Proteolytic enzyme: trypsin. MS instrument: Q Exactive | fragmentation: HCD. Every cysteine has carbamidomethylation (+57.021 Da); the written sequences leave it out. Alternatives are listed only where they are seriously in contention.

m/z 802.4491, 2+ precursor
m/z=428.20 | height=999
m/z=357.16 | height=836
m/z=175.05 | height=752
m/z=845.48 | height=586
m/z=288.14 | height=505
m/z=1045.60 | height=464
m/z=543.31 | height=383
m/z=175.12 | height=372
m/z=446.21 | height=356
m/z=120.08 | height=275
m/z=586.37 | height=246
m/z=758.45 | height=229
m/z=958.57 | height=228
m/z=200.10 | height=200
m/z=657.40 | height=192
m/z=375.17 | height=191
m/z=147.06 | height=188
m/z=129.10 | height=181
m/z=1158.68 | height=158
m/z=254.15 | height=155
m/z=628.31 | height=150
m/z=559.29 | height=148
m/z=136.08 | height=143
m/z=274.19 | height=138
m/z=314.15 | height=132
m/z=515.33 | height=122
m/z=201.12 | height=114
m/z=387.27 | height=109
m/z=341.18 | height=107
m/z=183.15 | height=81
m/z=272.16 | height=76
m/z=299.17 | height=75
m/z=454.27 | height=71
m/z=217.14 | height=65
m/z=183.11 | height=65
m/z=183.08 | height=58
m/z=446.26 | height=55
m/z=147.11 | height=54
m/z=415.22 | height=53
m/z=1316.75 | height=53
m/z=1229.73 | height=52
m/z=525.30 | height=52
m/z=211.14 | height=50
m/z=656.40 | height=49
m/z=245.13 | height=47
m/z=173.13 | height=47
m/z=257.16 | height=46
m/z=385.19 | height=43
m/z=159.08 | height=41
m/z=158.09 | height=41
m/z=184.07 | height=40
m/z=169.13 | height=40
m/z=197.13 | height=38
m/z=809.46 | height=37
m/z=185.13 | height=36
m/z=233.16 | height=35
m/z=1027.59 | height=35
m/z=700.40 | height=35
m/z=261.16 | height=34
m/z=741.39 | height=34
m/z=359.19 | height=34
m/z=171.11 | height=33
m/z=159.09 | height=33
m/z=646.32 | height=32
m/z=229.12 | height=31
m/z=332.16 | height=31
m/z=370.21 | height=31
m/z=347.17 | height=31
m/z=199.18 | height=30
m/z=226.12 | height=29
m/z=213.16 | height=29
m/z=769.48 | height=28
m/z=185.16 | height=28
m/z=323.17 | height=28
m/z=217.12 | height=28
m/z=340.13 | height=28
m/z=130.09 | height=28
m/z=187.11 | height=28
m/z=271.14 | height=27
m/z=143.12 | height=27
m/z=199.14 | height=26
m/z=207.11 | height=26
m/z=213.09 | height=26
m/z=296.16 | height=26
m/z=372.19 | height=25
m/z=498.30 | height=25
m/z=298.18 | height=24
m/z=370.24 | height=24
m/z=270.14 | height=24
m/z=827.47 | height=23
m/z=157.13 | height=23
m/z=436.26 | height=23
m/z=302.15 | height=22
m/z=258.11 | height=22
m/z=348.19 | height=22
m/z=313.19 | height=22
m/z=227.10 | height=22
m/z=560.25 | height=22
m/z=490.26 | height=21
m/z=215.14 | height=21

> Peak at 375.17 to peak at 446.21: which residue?
It works out to 71.04, which fits alanine (A) (residue mass 71.04).

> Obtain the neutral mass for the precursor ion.
Take the m/z, subtract 1.00728, multiply what remains by 2, and you get 1602.884 Da.

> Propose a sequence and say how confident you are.
1) [Carbamyl]-MLSALSLSTAAQIVR: fairly confident

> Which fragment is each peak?
175.12 y1, 274.19 y2, 387.27 y3, 515.33 y4, 586.37 y5, 657.40 y6, 758.45 y7, 845.48 y8, 958.57 y9, 1045.60 y10, 1158.68 y11, 1229.73 y12, 1316.75 y13, 175.05 b1, 288.14 b2, 375.17 b3, 446.21 b4, 559.29 b5, 646.32 b6, 158.09 y1-NH3, 257.16 y2-NH3, 370.24 y3-NH3, 498.30 y4-NH3, 827.47 y8-H2O, 1027.59 y10-H2O, 357.16 b3-H2O, 428.20 b4-H2O, 628.31 b6-H2O, 741.39 b7-H2O, 147.06 a1, 347.17 a3, 157.13 int(AL-CO), 159.08 int(SA), 173.13 int(LS-CO), 183.11 int(LS-H2O), 185.13 int(AL), 185.16 int(IV-CO), 200.10 int(AQ), 201.12 int(LS), 213.16 int(IV), 254.15 int(LSA-H2O), 271.14 int(AAQ), 272.16 int(LSA), 313.19 int(AQI), 359.19 int(SALS), 372.19 int(TAAQ)

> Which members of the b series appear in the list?
b1, b2, b3, b4, b5 and b6.